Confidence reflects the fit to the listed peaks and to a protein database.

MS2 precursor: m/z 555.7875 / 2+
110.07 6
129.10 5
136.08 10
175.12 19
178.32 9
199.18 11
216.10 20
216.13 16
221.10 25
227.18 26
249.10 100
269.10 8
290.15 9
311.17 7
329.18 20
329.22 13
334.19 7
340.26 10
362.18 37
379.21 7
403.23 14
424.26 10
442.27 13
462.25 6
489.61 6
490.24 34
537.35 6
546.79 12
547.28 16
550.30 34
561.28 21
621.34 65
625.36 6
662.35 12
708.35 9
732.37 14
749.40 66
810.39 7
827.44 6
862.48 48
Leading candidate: (-17.03)-QHLQAFIDR (0.99)
PTMs: cyclisation to pyroglutamate on the N-terminus | Molecular formula: C50H75N15O14 | Calculated mass: 1109.5618 Da | Intensity explained: 72% | Precursor neutral mass: 1109.560 Da
Ion assignments:
110.07	imm. H
175.12	y1
221.10	a2
249.10	b2
290.15	y2
311.17	y5++
334.19	a3
362.18	b3
379.21	HLQ internal
403.23	y3
462.25	a4
490.24	b4
546.79	p-H2O++
547.28	p-NH3++
550.30	y4
561.28	b5
621.34	y5
708.35	b6
732.37	y6-NH3
749.40	y6
862.48	y7

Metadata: The study's record names Yarrowia lipolytica and Rhodotorula toruloides. Sample details: strain: IFO0880; material: cells; method: label-free data-dependent acquisition, Orbitrap Fusion Lumos. Protease used: trypsin. Fragmentation type: HCD.